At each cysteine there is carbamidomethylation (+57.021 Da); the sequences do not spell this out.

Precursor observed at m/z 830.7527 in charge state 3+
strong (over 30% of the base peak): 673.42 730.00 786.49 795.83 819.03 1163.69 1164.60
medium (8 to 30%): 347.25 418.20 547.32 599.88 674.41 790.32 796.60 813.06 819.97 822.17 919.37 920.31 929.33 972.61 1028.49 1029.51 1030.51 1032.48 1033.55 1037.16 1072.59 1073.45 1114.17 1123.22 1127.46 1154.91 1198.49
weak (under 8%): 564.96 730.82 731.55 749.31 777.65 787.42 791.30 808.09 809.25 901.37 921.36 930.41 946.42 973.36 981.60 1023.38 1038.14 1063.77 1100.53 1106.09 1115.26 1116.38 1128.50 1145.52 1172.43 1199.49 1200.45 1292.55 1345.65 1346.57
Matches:
- QNTANDGDIVVAFLLENEEATVK 0.99
Monoisotopic mass: 2489.2286 Da
Precursor error: +3.1 ppm
Bonds covered: 13 of 22
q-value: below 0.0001
Assigned peaks: b22-H2O(2+) = 1163.69; b14(2+) = 730.00; b15(2+) = 786.49; b13(2+) = 673.42; y8 = 919.37; y7 = 790.32; b20(2+) = 1072.59; b12(2+) = 599.88; b18(2+) or y18-H2O(2+) = 972.61; y8 isotope = 920.31; y4 = 418.20; y9 = 1032.48; b10 = 1028.49; b21-H2O(2+) = 1114.17; b19(2+) = 1037.16; b21(2+) = 1123.22; b11 = 1127.46; b10 isotope = 1029.51; b12 = 1198.49; y3 = 347.25; y5 = 547.32; b9 = 929.33; y9 isotope = 1033.55; b12 isotope = 1199.49; y10 = 1145.52; y7 isotope = 791.30; y18(2+) = 981.60; y11 = 1292.55; b9 isotope = 930.41

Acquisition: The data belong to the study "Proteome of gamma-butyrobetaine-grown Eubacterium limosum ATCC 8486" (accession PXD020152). The specimen is from Eubacterium limosum. Sample conditions: strain: ATCC 8486; genome: CP019962.1; material: cells; treatment: gamma-butyrobetaine as growth substrate; dose: 50 mM; medium: defined anaerobic low salt medium. The proteins underwent trypsin digestion. The spectra were recorded on Orbitrap Fusion. Fragment masses are of low resolution, good to about 0.5 m/z.